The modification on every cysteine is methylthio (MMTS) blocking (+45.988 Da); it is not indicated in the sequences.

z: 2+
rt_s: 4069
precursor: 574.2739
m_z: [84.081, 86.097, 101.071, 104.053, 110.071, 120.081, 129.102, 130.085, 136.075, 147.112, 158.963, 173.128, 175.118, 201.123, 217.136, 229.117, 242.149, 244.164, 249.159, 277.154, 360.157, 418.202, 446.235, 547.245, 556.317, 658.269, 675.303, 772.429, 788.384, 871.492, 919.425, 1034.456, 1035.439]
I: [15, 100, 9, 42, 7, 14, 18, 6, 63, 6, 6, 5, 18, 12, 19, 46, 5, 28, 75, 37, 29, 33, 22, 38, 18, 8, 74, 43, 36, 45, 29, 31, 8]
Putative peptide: IDMLQEGGER (99%)
Modified residues: none
Chemical formula: C46H78N14O18S
Monoisotopic mass: 1146.5339 Da
Precursor mass error: -0.6 ppm
Share of listed intensity explained: 53%
Cleavages seen: 7 of 9
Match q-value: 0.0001
Neutral mass: 1146.533 Da
Annotated peaks:
86.097	immonium L/I
675.303	y6
229.117	b2
104.053	immonium M
547.245	y5
788.384	y7
418.202	y4
1034.456	y9
919.425	y8
360.157	b3
175.118	y1
201.123	a2
101.071	immonium Q
242.149	internal-LQ

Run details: The origin of the sample is Saccharomyces cerevisiae. Sample conditions: material: whole cell lysate, affinity pulldown eluate; medium: YPD; time: mid-exponential phase. Proteins were digested with trypsin. MS/MS acquired on Q Exactive.